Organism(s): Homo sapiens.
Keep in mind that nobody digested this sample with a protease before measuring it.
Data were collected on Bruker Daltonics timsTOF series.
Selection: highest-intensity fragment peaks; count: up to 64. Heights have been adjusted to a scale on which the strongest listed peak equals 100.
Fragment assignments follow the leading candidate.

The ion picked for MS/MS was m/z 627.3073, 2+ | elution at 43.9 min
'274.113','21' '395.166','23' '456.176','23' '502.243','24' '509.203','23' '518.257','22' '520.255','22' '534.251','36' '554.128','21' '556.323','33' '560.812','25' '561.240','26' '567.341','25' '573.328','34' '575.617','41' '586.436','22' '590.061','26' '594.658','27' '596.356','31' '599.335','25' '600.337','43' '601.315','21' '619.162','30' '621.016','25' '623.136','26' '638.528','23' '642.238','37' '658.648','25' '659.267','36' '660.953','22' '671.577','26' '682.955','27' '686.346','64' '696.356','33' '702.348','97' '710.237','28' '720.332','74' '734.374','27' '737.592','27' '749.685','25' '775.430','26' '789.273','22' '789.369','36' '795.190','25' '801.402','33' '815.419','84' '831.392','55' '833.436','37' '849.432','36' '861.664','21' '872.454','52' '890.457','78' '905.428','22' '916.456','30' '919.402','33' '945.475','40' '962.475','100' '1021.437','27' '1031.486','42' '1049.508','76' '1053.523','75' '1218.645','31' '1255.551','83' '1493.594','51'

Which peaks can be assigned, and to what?
ion	m/z
y2-H2O	274.113
y8-H2O^2+	518.257
y4	534.251
b6-H2O	702.348
y6	775.430
b7-H2O	815.419
b7	833.436
y7-H2O	872.454
y7	890.457
b8	962.475
b9	1049.508
y8	1053.523

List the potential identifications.
EAYDKLLESW, probability 99%